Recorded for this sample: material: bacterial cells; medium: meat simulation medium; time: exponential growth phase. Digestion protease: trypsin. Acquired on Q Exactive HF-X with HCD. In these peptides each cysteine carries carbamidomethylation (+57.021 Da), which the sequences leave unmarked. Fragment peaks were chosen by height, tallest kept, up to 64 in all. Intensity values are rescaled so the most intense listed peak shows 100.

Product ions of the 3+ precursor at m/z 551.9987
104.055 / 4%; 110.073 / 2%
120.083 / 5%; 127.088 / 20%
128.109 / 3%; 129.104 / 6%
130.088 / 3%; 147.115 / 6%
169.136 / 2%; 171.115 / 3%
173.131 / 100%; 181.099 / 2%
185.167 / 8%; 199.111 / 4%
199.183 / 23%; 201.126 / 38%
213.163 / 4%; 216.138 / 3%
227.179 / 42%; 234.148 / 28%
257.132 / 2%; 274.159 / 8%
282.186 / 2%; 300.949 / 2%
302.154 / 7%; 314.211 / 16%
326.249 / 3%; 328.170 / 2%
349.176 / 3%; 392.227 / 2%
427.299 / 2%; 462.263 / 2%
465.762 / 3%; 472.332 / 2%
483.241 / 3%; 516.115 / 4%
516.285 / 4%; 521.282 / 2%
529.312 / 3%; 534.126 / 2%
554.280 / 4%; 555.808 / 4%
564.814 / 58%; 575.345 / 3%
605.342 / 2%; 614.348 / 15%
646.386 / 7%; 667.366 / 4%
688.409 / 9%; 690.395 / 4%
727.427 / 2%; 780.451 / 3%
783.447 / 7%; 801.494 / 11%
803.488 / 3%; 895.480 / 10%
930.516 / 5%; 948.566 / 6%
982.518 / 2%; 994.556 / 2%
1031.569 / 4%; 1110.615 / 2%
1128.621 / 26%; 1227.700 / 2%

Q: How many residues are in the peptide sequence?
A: It contains 15 residues.

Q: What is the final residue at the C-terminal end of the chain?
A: Residue: lysine (K).

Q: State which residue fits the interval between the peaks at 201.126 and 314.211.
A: The match is leucine or isoleucine (L/I): gap 113.085, residue mass 113.084.

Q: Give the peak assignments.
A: 147.115 (y(1)) | 234.148 (y(2)) | 349.176 (y(3)) | 462.263 (y(4)) | 575.345 (y(5)) | 646.386 (y(6)) | 783.447 (y(7)) | 392.227 (y(7)^2) | 930.516 (y(8)) | 465.762 (y(8)^2) | 1031.569 (y(9)) | 516.285 (y(9)^2) | 1128.621 (y(10)) | 564.814 (y(10)^2) | 1227.700 (y(11)) | 614.348 (y(11)^2) | 201.126 (b(2)) | 314.211 (b(3)) | 427.299 (b(4)) | 129.104 (y(1)-18) | 130.088 (y(1)-17) | 216.138 (y(2)-18) | 1110.615 (y(10)-18) | 555.808 (y(10)-18^2) | 605.342 (y(11)-18^2) | 173.131 (a(2)) | 171.115 (PT-28 internal) | 181.099 (PT-18 internal) | 185.167 (LV-28 internal) | 199.111 (PT internal) | 199.183 (IL-28 internal) | 213.163 (LV internal) | 227.179 (IL internal) | 326.249 (LLV internal) | 483.241 (PTFH internal) | 554.280 (PTFHA internal) | 667.366 (PTFHAL internal) | 110.073 (imm H) | 120.083 (imm F)

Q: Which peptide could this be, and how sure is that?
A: SILLVPTFHALLDSK [99%]

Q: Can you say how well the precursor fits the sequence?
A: We calculate m/z 551.9907, so the error is +14.6 ppm.